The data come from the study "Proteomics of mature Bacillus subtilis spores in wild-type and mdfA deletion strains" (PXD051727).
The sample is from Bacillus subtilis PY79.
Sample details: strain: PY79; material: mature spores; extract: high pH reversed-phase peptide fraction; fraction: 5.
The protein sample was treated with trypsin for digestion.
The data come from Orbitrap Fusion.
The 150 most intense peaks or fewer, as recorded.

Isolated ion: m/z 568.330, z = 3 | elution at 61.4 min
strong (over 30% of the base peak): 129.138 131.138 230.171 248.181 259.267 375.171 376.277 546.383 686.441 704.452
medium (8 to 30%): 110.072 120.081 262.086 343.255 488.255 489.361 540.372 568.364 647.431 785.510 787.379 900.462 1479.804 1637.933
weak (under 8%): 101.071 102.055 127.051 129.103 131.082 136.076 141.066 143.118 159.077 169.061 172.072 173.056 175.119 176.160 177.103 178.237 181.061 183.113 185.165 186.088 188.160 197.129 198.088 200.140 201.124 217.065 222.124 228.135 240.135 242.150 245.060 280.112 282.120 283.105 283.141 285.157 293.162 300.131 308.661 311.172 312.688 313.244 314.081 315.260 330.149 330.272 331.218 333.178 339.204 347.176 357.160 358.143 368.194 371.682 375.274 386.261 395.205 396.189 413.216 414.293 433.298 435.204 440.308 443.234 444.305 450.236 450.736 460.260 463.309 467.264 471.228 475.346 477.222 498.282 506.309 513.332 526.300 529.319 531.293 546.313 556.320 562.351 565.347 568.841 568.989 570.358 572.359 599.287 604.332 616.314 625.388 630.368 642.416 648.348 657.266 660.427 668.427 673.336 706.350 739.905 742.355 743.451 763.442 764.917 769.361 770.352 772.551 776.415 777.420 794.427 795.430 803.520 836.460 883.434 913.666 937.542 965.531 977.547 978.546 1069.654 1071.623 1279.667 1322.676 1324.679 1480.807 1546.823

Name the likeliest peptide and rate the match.
M[Oxidation]NIIQGNLVGTGLK[TMT6plex] - almost certain, 99%

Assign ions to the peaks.
101.071 imm. Q; 129.138 reporter; 131.082 internal GT-28; 131.138 reporter; 141.066 internal GT-18; 159.077 internal GT; 172.072 internal GN; 186.088 internal QG; 198.088 b2-64; 200.140 internal NI-28; 228.135 internal NI; 230.171 whole tag; 242.150 internal IQ; 245.060 b2-17; 262.086 b2; 285.157 internal GNL; 300.131 internal QGN; 311.172 b3-64; 347.176 a3; 357.160 b3-18; 358.143 b3-17; 375.171 b3; 376.277 y1; 413.216 internal IQGN; 460.260 a4; 471.228 b4-17; 488.255 b4; 489.361 y2; 546.383 y3; 599.287 b5-17; 616.314 b5; 647.431 y4; 673.336 b6; 686.441 y5-18; 704.452 y5; 769.361 b7-18; 770.352 b7-17; 785.510 y6-18; 787.379 b7; 803.520 y6; 836.460 b8-64; 883.434 b8-17; 900.462 b8; 1069.654 y9-18

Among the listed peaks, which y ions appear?
y1, y2, y3, y4, y5 and y6.

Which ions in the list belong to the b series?
b2, b3, b4, b5, b6, b7 and b8.

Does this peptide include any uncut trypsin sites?
No missed cleavages.